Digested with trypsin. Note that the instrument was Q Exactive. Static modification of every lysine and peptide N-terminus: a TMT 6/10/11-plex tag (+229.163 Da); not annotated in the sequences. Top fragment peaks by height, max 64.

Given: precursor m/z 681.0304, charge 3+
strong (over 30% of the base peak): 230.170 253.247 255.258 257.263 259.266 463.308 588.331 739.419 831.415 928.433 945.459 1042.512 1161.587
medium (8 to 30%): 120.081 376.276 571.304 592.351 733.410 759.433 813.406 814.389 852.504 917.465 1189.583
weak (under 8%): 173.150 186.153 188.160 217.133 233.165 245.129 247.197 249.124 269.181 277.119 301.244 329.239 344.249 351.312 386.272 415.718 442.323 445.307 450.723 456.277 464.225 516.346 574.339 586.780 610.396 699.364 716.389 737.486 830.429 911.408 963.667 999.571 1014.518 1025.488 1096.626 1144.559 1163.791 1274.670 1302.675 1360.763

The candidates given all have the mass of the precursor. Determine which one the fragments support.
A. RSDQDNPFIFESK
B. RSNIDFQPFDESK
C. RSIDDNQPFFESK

(A)
b and y ions matched: 15 for A, 4 for B and 6 for C.

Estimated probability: 0.99
Annotated peaks: [(120.08, "F immonium"), (217.13, "int. PF-CO"), (230.17, "tag ion"), (245.13, "int. PF"), (249.12, "int. FE-CO"), (277.12, "int. FE"), (376.28, "y1"), (386.27, "b1"), (445.31, "a2"), (456.28, "b2-NH3"), (463.31, "y2"), (464.23, "b6-H2O++"), (571.30, "b3-NH3"), (574.34, "y3-H2O"), (586.78, "b8-NH3++"), (588.33, "b3"), (592.35, "y3"), (699.36, "b4-NH3"), (716.39, "b4"), (739.42, "y4"), (813.41, "b5-H2O"), (814.39, "b5-NH3"), (831.42, "b5"), (852.50, "y5"), (917.47, "a6"), (928.43, "b6-NH3"), (945.46, "b6"), (999.57, "y6"), (1014.52, "a7"), (1025.49, "b7-NH3"), (1042.51, "b7"), (1096.63, "y7"), (1161.59, "a8"), (1189.58, "b8"), (1274.67, "a9"), (1302.68, "b9")]